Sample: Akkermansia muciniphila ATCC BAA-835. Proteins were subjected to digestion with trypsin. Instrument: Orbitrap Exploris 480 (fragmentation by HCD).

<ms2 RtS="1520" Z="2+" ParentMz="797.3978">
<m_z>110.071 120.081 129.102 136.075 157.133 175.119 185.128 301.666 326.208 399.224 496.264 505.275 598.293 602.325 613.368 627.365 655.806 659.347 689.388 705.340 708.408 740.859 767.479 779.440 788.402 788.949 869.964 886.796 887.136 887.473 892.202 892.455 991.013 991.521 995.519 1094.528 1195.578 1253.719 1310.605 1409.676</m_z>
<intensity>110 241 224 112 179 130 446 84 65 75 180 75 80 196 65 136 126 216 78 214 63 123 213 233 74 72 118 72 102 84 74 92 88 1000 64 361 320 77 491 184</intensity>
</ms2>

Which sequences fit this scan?
IAVDTCPDAYLKER
Certainty: high, 99%

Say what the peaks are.
136.08 imm Y, 157.13 a2, 175.12 y1, 185.13 b2, 399.22 b4, 496.26 y8²⁺, 598.29 y10²⁺, 655.81 y11²⁺, 705.34 y12²⁺, 708.41 y5, 740.86 y13²⁺, 779.44 y6, 788.40 prec-H2O²⁺, 991.52 y8, 1094.53 y9, 1195.58 y10, 1310.61 y11, 1409.68 y12

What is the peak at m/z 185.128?
m/z 185.128 = b2; the first 2 residues (IA), charge 1+.

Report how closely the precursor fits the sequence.
The mass error is -3.6 ppm, as the calculated m/z is 797.4007.

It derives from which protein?
3'-phosphate/5'-hydroxy nucleic acid ligase (Amuc_0909, B2UQK6), residues 184 to 197.

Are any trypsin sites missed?
No cut occurred after K12, so the count is 1.